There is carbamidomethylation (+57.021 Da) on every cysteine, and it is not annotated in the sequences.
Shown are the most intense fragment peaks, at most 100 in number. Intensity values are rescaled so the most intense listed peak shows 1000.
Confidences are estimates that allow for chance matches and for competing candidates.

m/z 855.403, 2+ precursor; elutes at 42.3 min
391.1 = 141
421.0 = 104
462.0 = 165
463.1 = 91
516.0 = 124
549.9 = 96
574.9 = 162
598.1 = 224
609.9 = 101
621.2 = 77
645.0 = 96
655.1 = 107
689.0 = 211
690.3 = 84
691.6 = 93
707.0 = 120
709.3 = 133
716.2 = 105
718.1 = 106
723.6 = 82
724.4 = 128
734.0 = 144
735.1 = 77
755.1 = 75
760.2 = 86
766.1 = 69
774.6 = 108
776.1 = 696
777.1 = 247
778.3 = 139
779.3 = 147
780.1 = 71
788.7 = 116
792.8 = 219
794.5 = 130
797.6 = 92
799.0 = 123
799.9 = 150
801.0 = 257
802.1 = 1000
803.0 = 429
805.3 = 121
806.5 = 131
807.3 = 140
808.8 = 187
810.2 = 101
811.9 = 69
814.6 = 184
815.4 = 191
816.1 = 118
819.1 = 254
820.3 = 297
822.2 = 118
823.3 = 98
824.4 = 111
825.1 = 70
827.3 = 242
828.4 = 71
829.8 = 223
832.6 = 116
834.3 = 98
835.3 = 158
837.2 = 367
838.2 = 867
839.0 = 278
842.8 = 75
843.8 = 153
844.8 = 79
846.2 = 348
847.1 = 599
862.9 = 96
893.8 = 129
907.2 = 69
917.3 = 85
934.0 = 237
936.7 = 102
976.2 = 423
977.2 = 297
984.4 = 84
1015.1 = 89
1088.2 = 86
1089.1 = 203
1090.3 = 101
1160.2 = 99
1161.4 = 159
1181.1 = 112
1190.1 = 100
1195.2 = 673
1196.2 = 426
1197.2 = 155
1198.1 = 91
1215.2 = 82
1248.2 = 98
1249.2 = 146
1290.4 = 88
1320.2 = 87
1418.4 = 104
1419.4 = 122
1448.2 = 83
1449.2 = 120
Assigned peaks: 391.1 -> y3, 462.0 -> y4, 574.9 -> y5, 689.0 -> y6, 776.1 -> y7, 847.1 -> y8, 976.2 -> y9, 1089.1 -> y10, 1160.2 -> y11, 1418.4 -> y13, 421.0 -> b3, 549.9 -> b4, 621.2 -> b5, 734.0 -> b6, 934.0 -> b8, 1248.2 -> b11, 846.2 -> precursor-H2O²⁺, 735.1 -> b6 13C, 777.1 -> y7 13C, 977.2 -> y9 13C, 1090.3 -> y10 13C
Putative peptide: YQEEALEASNLAESR
Estimated confidence: confident, 99%
Alternative assignments: none
Mods: none
Chemical formula: C71H112N20O29
Neutral mass: 1708.791 Da
Residues the ladder does not order: Y1-Q2, E13-R15

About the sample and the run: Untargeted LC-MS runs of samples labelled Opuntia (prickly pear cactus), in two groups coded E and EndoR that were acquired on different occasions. The digesting enzyme was trypsin. The spectra were recorded with CID fragmentation. Low-resolution MS/MS; allow 0.5 m/z on fragment masses.